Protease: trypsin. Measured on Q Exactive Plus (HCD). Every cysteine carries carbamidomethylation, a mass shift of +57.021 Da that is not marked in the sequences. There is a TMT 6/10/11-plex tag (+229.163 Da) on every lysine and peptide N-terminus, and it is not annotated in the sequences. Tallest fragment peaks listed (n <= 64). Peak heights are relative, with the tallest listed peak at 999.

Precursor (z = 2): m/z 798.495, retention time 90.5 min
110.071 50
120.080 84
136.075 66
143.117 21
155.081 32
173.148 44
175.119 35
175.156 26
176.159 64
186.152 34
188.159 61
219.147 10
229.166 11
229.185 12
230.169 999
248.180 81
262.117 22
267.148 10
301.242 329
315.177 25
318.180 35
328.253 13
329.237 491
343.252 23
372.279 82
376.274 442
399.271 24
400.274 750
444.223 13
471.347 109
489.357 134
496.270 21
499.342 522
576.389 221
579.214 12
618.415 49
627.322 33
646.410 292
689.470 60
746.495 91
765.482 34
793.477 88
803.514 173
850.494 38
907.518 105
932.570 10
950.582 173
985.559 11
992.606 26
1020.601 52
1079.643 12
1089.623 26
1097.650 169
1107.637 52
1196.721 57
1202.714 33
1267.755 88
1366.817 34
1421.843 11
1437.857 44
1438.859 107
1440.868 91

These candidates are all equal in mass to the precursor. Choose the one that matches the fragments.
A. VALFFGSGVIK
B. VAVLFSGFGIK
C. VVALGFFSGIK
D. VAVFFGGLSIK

Option: D; peptide: VAVFFGGLSIK.

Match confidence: 99%
Peak labels: 376.274 is y1, 489.357 is y2, 576.389 is y3, 689.470 is y4, 746.495 is y5, 803.514 is y6, 950.582 is y7, 1097.650 is y8, 1196.721 is y9, 1267.755 is y10, 329.237 is b1, 400.274 is b2, 499.342 is b3, 646.410 is b4, 793.477 is b5, 850.494 is b6, 907.518 is b7, 1020.601 is b8, 1107.637 is b9, 932.570 is y7-H2O, 1079.643 is y8-H2O, 1089.623 is b9-H2O, 1202.714 is b10-H2O, 301.242 is a1, 372.279 is a2, 471.347 is a3, 618.415 is a4, 765.482 is a5, 992.606 is a8, 262.117 is int(FGG), 318.180 is int(AVF), 120.080 is imm. F, 230.169 is cleaved tag